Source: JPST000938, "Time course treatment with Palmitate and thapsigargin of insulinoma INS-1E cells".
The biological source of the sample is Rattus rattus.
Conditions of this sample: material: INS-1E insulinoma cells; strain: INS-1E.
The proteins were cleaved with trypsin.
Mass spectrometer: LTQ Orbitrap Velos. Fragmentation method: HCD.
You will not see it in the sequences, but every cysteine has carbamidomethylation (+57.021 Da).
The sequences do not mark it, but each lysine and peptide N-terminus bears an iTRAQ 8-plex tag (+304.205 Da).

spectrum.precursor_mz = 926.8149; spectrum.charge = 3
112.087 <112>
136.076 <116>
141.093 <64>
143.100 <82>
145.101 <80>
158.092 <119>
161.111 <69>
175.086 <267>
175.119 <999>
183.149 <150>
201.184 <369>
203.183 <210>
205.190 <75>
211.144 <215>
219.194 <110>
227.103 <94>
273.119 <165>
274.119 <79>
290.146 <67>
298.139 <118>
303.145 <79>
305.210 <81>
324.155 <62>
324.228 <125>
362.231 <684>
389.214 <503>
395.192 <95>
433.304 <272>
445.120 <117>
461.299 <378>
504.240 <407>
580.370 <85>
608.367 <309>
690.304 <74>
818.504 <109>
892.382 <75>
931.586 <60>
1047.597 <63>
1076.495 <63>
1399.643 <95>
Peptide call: GVFPLLYREPPEAIW(ox)ADDVDR
How sure: 0.90
Other candidates: n/a
Modifications: oxidation on W15; Formula: C121[13C]7H192N31[15N]O37; Precursor error: -3.7 ppm; Observed mass: 2777.423 Da
Fragment matches:
ion	m/z
R-17 immonium	112.087
Y immonium	136.076
y1-17	158.092
y1	175.119
internal PL-28	183.149
internal PL	211.144
internal EP	227.103
y2-17	273.119
internal W(ox)A	274.119
y2	290.146
internal PEA	298.139
tag ion	305.210
internal EPP	324.155
internal PLL	324.228
b1	362.231
y3	389.214
internal PPEA	395.192
a2	433.304
b2	461.299
y4	504.240
a3	580.370
b3	608.367
y6	690.304
b5	818.504
y7	892.382
b6	931.586
y9	1076.495
y12	1399.643